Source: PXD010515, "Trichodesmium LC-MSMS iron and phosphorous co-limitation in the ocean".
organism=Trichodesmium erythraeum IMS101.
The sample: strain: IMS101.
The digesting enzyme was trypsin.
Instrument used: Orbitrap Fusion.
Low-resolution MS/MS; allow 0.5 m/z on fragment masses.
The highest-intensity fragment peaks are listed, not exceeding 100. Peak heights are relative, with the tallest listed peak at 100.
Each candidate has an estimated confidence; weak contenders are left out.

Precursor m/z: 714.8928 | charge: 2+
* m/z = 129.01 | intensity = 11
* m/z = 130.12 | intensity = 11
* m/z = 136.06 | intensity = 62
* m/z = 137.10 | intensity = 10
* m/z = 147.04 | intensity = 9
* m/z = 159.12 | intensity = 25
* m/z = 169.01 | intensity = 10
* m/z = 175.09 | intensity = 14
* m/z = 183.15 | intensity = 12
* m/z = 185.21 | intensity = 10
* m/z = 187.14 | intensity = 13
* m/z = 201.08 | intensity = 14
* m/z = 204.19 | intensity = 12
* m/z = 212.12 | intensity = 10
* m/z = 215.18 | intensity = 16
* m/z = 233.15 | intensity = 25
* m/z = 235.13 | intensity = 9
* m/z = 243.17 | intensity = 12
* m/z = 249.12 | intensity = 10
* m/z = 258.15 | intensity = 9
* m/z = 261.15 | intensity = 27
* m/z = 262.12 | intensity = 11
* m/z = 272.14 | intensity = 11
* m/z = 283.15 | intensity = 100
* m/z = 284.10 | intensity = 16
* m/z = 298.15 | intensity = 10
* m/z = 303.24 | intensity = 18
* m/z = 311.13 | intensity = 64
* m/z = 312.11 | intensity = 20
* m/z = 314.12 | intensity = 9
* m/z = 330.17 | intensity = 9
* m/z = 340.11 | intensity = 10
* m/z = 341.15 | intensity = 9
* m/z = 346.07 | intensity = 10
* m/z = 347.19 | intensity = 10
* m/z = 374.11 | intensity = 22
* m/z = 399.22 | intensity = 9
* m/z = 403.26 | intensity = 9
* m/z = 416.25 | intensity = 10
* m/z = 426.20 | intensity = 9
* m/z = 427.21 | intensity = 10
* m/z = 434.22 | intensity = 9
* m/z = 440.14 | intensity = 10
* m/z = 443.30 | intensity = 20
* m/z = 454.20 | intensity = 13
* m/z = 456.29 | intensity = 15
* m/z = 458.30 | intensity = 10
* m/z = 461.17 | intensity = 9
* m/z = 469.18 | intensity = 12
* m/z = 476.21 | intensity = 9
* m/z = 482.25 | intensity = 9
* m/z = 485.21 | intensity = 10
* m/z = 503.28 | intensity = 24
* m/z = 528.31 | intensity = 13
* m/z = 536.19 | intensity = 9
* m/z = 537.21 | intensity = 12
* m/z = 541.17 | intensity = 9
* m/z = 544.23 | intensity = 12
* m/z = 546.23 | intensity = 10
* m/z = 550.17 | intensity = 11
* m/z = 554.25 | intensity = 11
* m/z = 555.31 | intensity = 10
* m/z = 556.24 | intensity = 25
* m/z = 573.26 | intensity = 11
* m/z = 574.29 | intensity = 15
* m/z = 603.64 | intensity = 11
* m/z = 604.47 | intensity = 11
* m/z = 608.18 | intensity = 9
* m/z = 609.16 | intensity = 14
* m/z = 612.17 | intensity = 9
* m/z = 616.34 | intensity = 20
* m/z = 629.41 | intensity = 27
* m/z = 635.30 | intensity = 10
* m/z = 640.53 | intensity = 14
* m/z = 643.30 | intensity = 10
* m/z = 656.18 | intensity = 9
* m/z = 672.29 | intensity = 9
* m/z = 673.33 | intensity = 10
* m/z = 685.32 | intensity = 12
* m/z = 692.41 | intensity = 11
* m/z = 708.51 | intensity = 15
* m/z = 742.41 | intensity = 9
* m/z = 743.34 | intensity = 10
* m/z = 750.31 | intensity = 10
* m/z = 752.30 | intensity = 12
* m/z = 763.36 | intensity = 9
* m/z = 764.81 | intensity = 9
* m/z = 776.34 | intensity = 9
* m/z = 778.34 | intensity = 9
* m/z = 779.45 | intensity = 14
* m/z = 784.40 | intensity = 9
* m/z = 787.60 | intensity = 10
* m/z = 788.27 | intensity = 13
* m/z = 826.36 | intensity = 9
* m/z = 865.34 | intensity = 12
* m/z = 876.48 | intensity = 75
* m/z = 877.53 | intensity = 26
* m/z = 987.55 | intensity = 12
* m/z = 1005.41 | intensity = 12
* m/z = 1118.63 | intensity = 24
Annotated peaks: 147.04 = y1 +K, 204.19 = y2 +G, 303.24 = y3 +V, 416.25 = y4 +I, 503.28 = y5 +S, 616.34 = y6 +I, 779.45 = y7 +Y, 876.48 = y8 +P, 1118.63 = y10 +IE, 311.13 = b2 +YF, 399.22 = y4-NH3, 987.55 = y9-H2O, 283.15 = a2, 877.53 = y8 isotope
Candidate sequences:
1. YFIEPYISIVGK - 99%
Modified residues: none
Precursor mass error: +0.7 ppm
Intensity explained: 28%
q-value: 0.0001
From protein: Peptidase M16-like (Tery_0966, Q117H4)
Observed mass: 1427.771 Da